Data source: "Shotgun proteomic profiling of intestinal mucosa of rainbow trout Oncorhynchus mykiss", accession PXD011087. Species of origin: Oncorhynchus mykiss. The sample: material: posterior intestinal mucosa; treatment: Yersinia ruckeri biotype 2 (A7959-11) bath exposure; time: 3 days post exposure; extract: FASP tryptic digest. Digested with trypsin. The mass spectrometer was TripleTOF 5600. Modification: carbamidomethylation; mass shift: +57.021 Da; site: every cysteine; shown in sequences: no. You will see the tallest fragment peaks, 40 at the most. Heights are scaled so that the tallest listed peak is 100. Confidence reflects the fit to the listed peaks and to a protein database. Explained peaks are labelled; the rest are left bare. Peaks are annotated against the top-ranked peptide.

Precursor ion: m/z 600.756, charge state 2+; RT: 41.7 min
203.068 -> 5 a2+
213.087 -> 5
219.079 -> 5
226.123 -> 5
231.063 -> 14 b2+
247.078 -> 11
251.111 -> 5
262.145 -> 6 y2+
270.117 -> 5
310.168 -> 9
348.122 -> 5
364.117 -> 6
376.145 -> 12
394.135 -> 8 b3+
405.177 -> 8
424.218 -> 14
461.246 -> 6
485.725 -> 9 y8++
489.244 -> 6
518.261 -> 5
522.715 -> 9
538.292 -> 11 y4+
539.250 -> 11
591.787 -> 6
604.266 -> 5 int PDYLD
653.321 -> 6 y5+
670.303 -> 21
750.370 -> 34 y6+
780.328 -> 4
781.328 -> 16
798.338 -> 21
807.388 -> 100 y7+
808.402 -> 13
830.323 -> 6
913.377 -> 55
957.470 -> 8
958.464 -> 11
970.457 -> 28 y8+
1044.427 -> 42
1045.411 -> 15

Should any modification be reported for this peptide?
None.

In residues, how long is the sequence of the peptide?
Peptide length = 10 residues.

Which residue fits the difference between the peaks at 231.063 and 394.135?
They sit 163.072 apart, and that matches tyrosine (Y) (residue mass 163.063).

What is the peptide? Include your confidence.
{"DDYGPDYLDK": "secure"}

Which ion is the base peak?
That's y7+ at m/z 807.388, in other words the last 7 residues (GPDYLDK), charge 1+.

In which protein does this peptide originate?
Retinol dehydrogenase 3 (LOC110527417, A0A060XU36), residues 236 to 245.

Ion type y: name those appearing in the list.
y2, y4, y5, y6, y7 and y8.

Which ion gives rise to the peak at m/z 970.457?
m/z 970.457 represents y8+, namely the last 8 residues (YGPDYLDK), charge 1+.